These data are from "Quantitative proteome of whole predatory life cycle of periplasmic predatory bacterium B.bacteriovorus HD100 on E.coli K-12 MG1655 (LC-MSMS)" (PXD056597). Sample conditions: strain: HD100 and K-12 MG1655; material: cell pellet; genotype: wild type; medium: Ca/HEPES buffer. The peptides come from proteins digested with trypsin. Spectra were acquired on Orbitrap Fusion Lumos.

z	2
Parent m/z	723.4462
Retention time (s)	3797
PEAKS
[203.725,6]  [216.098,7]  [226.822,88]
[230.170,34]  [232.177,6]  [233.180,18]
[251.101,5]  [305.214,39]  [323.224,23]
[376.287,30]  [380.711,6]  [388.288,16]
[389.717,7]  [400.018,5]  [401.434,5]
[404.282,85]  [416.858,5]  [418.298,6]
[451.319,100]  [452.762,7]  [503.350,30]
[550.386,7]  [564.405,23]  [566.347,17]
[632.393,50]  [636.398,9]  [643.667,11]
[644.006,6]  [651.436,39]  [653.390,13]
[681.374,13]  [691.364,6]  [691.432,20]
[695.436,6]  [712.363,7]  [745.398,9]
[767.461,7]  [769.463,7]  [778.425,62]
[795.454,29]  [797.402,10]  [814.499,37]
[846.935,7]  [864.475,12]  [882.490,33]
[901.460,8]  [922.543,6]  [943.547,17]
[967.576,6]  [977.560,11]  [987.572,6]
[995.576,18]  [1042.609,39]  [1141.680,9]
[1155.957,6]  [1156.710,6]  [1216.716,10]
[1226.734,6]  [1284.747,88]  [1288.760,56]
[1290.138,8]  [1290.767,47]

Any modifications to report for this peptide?
Yes; a TMTpro tag on the N-terminus and a TMTpro tag on K7.

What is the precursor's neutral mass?
The calculation (m/z − 1.00728) × 2 returns 1444.878 Da.

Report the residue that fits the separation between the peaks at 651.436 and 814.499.
Measured gap 163.063 versus residue mass 163.063: a match to tyrosine (Y).

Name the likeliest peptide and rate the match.
[TMTpro]-VVEYSIK[TMTpro], confident, 99%

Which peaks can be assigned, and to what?
251.101: int. YS | 305.214: tag ion | 376.287: a(1) | 404.282: b(1) | 451.319: y(1) | 503.350: b(2) | 564.405: y(2) | 632.393: b(3) | 651.436: y(3) | 767.461: a(4) | 795.454: b(4) | 814.499: y(4) | 864.475: b(5)-H2O | 882.490: b(5) | 943.547: y(5) | 967.576: a(6) | 977.560: b(6)-H2O | 995.576: b(6) | 1042.609: y(6)

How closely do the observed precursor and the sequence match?
The calculated m/z is 723.4466, so the error is -0.6 ppm.

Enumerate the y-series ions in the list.
y1, y2, y3, y4, y5 and y6.

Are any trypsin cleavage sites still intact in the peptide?
No missed sites.